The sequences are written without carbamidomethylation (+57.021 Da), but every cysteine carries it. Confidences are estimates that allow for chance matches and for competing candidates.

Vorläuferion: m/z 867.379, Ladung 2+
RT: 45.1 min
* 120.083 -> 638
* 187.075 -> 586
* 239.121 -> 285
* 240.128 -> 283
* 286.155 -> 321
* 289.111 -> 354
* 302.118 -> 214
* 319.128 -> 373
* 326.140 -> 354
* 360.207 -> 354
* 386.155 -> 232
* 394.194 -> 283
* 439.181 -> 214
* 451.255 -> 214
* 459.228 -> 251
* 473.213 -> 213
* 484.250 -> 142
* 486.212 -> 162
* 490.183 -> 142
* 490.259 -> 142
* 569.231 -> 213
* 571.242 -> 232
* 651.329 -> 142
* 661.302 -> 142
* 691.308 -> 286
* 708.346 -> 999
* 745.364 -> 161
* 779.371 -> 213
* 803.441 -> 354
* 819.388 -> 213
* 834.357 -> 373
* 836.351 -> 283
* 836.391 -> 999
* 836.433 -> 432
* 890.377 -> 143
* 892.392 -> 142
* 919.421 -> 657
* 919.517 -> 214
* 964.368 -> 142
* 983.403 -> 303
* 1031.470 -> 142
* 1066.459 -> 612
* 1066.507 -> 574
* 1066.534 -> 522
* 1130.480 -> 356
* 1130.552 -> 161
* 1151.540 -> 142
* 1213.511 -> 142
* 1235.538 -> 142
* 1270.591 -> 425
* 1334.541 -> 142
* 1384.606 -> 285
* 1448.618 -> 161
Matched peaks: 360.21 = y3 +QGR | 651.33 = y5 +YQ | 708.35 = y6 +G | 779.37 = y7 +A | 836.39 = y8 +G | 983.40 = y9 +M(ox) | 1130.48 = y10 +F | 1334.54 = y12 +GF | 1448.62 = y13 +N | 187.08 = b2 +GE | 691.31 = y6-NH3 | 819.39 = y8-NH3 | 919.42 = y9-CH4SO | 1066.51 = y10-CH4SO | 1270.59 = y12-CH4SO | 1384.61 = y13-CH4SO | 439.18 = b5-H2O | 1066.46 = b11-NH3 | 120.08 = F immonium
Sequence: GEVNGFFM(ox)GAGYQQGR
Confidence in the match: 99%
Modified residues: oxidation on M8
Molecular formula: C75H108N22O24S
Theoretical neutral mass: 1732.7628 Da
Bond coverage: 10 of 15
Observed mass: 1732.743 Da
Termini: one end was not made by the enzyme

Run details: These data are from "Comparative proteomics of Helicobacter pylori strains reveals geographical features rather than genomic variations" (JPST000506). Experimental condition: organism: Helicobacter pylori. The digest was prepared with trypsin.